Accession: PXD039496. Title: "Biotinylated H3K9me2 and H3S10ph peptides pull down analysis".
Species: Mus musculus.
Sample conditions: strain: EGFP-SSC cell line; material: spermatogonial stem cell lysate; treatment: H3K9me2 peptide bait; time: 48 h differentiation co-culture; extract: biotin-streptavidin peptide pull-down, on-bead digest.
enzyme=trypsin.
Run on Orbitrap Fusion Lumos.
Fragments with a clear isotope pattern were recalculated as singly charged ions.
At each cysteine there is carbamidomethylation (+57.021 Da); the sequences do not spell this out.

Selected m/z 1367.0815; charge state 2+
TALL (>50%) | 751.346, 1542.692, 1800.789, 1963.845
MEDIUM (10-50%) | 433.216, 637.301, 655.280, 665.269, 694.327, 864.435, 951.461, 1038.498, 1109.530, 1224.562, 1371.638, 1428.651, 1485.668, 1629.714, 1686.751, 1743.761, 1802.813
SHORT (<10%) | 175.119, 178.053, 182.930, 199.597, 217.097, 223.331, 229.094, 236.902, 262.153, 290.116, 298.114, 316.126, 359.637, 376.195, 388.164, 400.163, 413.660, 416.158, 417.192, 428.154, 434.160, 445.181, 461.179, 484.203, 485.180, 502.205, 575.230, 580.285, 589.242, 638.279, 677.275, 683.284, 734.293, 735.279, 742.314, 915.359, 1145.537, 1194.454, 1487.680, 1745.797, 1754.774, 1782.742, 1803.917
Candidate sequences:
* GGGGSFGYSYGGGSGGGFS[+27.9949]ASSLGGGFGGGSR (prob. 90%)
PTMs: formylation on S19 | Precursor mass error: -0.1 ppm | Intensity explained: 82% | Cleavages seen: 25 of 31 | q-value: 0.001 | Source protein: Keratin, type I cytoskeletal 9 (KRT9, P35527) | Protein positions: 64-95 | Species: Homo sapiens | Precursor neutral mass: 2732.148 Da | Order not fixed by the main ion series: F6-Y8
What each peak is:
175.119  y1
262.153  y2
376.195  y4
433.216  y5
580.285  y6
637.301  y7
694.327  y8
751.346  y9
864.435  y10
951.461  y11
1038.498  y12
1109.530  y13
1224.562  y14
1371.638  y15
1428.651  y16
1485.668  y17
1542.692  y18
1629.714  y19
1686.751  y20
1743.761  y21
1800.789  y22
1963.845  y23
229.094  b4
316.126  b5
683.284  b8
298.114  b5-H2O
445.181  b6-H2O
502.205  b7-H2O
665.269  b8-H2O
915.359  b10-H2O
655.280  a8